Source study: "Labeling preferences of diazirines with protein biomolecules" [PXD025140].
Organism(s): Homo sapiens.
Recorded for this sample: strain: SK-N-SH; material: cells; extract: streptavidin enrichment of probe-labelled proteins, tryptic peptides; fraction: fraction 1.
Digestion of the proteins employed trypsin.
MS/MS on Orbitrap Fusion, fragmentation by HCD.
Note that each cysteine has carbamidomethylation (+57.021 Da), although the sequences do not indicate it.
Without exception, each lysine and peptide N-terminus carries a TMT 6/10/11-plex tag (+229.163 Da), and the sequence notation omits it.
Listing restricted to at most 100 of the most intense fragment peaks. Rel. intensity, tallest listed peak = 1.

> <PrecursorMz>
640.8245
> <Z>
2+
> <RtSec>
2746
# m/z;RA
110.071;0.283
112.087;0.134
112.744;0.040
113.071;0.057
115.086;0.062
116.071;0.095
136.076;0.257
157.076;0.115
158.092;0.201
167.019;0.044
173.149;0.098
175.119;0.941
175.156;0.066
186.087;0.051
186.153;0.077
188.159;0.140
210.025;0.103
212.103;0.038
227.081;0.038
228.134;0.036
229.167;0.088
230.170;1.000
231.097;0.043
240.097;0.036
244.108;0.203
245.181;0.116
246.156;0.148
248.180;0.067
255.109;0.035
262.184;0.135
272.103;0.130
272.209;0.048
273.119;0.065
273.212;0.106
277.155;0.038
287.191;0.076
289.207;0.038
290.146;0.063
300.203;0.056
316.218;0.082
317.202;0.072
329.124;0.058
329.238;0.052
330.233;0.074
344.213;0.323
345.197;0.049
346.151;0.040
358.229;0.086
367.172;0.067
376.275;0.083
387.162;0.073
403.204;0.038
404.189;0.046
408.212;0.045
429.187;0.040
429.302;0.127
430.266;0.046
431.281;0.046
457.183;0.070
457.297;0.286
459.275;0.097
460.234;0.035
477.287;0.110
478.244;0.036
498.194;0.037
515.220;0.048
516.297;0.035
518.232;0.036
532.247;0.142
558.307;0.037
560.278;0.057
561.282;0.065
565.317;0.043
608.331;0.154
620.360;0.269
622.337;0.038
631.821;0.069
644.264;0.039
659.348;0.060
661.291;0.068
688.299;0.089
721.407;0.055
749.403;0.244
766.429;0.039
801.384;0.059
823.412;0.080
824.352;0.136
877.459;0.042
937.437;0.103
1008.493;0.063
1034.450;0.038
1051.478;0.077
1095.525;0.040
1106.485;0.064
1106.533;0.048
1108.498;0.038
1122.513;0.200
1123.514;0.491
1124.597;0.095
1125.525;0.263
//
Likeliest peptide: NIYEQNDR, 0.99
Modifications: only the fixed ones
Chemical formula: C51[13C]4H86N15[15N]O19
Calculated monoisotopic mass: 1279.6360 Da
Precursor error: -1.2 ppm
Share of listed intensity explained: 45%
Cleavages seen: 7 of 7
Source protein: Moesin (MSN, P26038)
Observed mass: 1279.634 Da
Order not shown by the fragments: none
Assignments: 175.119 [y1] | 290.146 [y2] | 404.189 [y3] | 532.247 [y4] | 661.291 [y5] | 824.352 [y6] | 937.437 [y7] | 344.213 [b1] | 457.297 [b2] | 620.360 [b3] | 749.403 [b4] | 877.459 [b5] | 1106.533 [b7] | 158.092 [y1-NH3] | 273.119 [y2-NH3] | 387.162 [y3-NH3] | 515.220 [y4-NH3] | 644.264 [y5-NH3] | 316.218 [a1] | 429.302 [a2] | 721.407 [a4] | 631.821 [p-H2O(2+)] | 112.087 [immonium R-NH3] | 136.076 [immonium Y] | 230.170 [tag ion]